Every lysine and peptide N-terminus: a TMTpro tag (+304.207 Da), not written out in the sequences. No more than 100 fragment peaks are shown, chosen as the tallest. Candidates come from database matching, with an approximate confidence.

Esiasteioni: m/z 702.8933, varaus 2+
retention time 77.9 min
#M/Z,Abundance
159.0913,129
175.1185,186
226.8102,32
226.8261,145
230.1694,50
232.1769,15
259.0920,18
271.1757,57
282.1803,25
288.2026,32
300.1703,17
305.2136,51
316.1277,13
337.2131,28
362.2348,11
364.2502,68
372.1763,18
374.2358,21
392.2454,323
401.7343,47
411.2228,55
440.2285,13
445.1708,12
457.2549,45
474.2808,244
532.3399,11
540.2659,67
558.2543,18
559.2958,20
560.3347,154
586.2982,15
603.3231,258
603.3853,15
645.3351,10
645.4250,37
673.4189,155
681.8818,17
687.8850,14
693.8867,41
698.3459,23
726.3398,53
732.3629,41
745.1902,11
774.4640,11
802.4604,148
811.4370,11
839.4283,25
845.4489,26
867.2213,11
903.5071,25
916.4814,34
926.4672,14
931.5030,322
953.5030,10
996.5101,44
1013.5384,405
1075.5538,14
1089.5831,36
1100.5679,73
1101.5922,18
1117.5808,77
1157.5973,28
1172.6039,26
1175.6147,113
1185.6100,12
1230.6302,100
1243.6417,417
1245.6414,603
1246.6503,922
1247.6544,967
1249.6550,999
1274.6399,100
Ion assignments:
175.1185 y1
288.2026 y2
474.2808 y3
603.3231 y4
732.3629 y5
845.4489 y6
916.4814 y7
1013.5384 y8
392.2454 b1
560.3347 b3
673.4189 b4
802.4604 b5
931.5030 b6
1117.5808 b7
271.1757 y2-17
457.2549 y3-17
586.2982 y4-17
996.5101 y8-17
364.2502 a1
532.3399 a3
645.4250 a4
774.4640 a5
903.5071 a6
1089.5831 a7
693.8867 p-18(2+)
282.1803 PAI internal
372.1763 IEE internal
411.2228 PAIE internal
445.1708 EEW internal
540.2659 PAIEE internal
558.2543 IEEW internal
726.3398 PAIEEW internal
159.0913 imm(W)
305.2136 tag ion
ID: SPAIEEWLR
Conf.: 99%
Also possible: nothing close
Elemental formula: C58[13C]7H102N14[15N]2O18 | Mass error: -0.9 ppm | Backbone bonds with an ion: 8 of 8 | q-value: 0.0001 | Stretches of unproven order: none

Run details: Digestion: trypsin. Mass spectrometer used: Orbitrap Fusion Lumos.